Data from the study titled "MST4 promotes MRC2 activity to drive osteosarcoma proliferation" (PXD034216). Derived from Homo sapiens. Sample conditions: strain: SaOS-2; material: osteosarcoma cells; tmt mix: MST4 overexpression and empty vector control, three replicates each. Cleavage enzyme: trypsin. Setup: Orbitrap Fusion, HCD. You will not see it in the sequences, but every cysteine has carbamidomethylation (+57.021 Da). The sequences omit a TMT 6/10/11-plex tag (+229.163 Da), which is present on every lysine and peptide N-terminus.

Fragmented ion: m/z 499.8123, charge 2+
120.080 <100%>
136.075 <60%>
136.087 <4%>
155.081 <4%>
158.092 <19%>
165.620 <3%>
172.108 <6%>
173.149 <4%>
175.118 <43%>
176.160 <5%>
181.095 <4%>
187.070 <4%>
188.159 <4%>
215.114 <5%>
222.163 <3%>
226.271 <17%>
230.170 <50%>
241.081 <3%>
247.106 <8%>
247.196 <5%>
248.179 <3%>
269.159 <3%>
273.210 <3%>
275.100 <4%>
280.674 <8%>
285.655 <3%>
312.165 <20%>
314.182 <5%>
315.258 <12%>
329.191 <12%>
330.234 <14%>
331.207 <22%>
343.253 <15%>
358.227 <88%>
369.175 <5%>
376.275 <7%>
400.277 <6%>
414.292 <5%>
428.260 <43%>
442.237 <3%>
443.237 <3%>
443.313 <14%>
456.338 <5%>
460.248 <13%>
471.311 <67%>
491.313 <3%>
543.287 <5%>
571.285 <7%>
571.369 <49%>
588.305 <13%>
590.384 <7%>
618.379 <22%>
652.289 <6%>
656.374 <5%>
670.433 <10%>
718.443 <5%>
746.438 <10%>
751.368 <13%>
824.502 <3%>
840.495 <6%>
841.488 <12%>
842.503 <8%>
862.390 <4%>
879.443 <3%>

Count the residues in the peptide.
7 residues in total.

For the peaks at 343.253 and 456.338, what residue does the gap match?
The spacing comes out at 113.085. That corresponds to leucine or isoleucine (L/I), residue mass 113.084.

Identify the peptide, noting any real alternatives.
LLDVPGR, 0.95

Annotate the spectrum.
  158.092 y1-NH3
  175.118 y1
  215.114 y2-NH3
  230.170 tag ion
  312.165 y3-NH3
  315.258 a1
  329.191 y3
  343.253 b1
  369.175 internal-DVPG
  428.260 y4
  456.338 b2
  543.287 y5
  571.369 b3
  656.374 y6
  670.433 b4
  824.502 b6

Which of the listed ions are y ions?
y1, y3, y4, y5 and y6.

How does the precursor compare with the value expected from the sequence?
The calculated value is m/z 499.8134, and the resulting error is -2.3 ppm.

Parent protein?
Transcription factor Gibbin (AHDC1, Q5TGY3), residues 340 to 346.

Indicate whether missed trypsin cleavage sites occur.
The peptide contains none.